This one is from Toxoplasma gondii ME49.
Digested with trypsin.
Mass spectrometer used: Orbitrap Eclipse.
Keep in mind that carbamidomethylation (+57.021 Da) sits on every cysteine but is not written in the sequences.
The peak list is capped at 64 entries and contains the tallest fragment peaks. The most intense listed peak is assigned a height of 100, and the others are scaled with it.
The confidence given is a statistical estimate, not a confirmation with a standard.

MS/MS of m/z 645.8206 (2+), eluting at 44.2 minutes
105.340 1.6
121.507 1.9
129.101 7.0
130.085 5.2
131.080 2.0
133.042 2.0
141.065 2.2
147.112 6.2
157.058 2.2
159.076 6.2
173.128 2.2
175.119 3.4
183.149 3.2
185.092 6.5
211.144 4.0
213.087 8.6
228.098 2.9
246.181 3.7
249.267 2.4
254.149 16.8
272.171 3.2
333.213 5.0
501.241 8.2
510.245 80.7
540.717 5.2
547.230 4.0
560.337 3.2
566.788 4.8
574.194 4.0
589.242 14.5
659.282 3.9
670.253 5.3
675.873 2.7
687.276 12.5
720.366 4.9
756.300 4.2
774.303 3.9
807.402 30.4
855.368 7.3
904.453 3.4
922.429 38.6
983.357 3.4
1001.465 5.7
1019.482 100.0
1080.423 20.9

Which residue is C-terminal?
K = lysine.

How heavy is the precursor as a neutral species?
1289.627 Da = 2 × (m/z − 1.00728).

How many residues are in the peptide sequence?
The peptide is 12 residues long.

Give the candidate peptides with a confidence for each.
ASLPDSCNLSVK
Chance of being right: 99%

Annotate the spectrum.
129.101 -> y1-H2O; 130.085 -> y1-NH3; 131.080 -> a2; 133.042 -> C(cam) immonium; 141.065 -> b2-H2O; 147.112 -> y1; 159.076 -> b2; 183.149 -> LP-CO internal; 185.092 -> PD-CO internal; 211.144 -> LP internal; 213.087 -> PD internal; 246.181 -> y2; 254.149 -> b3-H2O; 333.213 -> y3; 501.241 -> y9-H2O++; 510.245 -> y9++; 560.337 -> y5; 566.788 -> y10++; 574.194 -> PDSCN internal; 687.276 -> PDSCNL internal; 720.366 -> y6; 807.402 -> y7; 922.429 -> y8; 1001.465 -> y9-H2O; 1019.482 -> y9

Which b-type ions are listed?
b2.

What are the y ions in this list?
y1, y2, y3, y5, y6, y7, y8, y9 and y10.

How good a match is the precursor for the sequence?
The calculated m/z equals 645.8216; accordingly, the error equals -1.5 ppm.

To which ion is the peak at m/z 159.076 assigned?
m/z 159.076 is assigned as b2, that is, the first 2 residues (AS), charge 1+.